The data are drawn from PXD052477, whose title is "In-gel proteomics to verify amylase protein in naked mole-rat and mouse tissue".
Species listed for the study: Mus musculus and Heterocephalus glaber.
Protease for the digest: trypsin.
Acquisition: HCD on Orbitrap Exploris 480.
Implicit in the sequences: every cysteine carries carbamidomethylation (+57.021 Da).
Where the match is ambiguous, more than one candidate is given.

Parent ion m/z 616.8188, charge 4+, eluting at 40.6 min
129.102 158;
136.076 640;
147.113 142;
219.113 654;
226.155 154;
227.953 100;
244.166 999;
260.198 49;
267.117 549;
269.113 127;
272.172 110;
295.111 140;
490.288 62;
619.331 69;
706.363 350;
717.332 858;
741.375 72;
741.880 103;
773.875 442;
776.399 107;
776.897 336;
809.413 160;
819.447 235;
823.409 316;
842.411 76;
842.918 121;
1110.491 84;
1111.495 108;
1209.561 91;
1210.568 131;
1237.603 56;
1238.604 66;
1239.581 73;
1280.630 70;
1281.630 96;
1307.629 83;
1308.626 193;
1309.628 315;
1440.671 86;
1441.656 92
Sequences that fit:
- WRVEYQEGRNDLVISETELK (90%)
Mods: none
Intensity explained: 38%
Bonds covered: 8 of 19
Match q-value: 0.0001
Observed mass: 2463.246 Da
Order not fixed by the main ion series: W1-D11, T17-E18
Labelled peaks:
129.102 158 (y1-H2O);
136.076 640 (immonium Y);
147.113 142 (y1);
219.113 654 (n/a);
226.155 154 (n/a);
227.953 100 (n/a);
244.166 999 (n/a);
260.198 49 (y2);
267.117 549 (n/a);
269.113 127 (n/a);
272.172 110 (n/a);
295.111 140 (n/a);
490.288 62 (y4);
619.331 69 (y5);
706.363 350 (y6);
717.332 858 (b11++);
741.375 72 (n/a);
741.880 103 (n/a);
773.875 442 (b12++);
776.399 107 (n/a);
776.897 336 (n/a);
809.413 160 (n/a);
819.447 235 (y7);
823.409 316 (b13++);
842.411 76 (n/a);
842.918 121 (n/a);
1110.491 84 (n/a);
1111.495 108 (n/a);
1209.561 91 (n/a);
1210.568 131 (n/a);
1237.603 56 (n/a);
1238.604 66 (n/a);
1239.581 73 (n/a);
1280.630 70 (n/a);
1281.630 96 (n/a);
1307.629 83 (n/a);
1308.626 193 (n/a);
1309.628 315 (n/a);
1440.671 86 (n/a);
1441.656 92 (n/a)